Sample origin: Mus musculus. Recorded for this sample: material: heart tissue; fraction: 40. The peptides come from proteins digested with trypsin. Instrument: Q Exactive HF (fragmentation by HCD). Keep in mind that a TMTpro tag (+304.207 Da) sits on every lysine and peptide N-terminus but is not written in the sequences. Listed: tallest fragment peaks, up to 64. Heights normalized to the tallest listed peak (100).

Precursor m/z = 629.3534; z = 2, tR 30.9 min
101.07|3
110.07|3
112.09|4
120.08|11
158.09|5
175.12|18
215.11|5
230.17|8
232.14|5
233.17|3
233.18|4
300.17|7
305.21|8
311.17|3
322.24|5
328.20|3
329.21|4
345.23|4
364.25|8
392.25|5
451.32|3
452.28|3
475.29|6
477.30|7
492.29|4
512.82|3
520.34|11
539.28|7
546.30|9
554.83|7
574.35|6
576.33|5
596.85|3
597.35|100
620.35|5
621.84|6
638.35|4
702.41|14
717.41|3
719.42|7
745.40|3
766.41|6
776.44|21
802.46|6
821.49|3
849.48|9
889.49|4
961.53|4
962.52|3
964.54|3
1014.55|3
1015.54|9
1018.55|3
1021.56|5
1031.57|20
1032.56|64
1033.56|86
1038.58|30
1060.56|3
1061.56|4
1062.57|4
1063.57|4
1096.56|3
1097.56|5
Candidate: SM(+15.99)VQFIGR (firm, 99%)
Mods: oxidation on M2
Mass error: +4.0 ppm
Explained intensity: 40%
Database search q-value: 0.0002
Order taken from the database: none
Fragment annotation: 101.07 is immonium Q; 112.09 is immonium R-NH3; 120.08 is immonium F; 158.09 is y1-NH3; 175.12 is y1; 215.11 is y2-NH3; 232.14 is y2; 305.21 is tag ion; 328.20 is y3-NH3; 345.23 is y3; 364.25 is a1; 392.25 is b1; 475.29 is b2-CH4SO; 492.29 is y4; 539.28 is b2; 574.35 is b3-CH4SO; 597.35 is p-CH4SO++; 620.35 is y5; 638.35 is b3; 702.41 is b4-CH4SO; 719.42 is y6; 766.41 is b4; 802.46 is y7-CH4SO; 849.48 is b5-CH4SO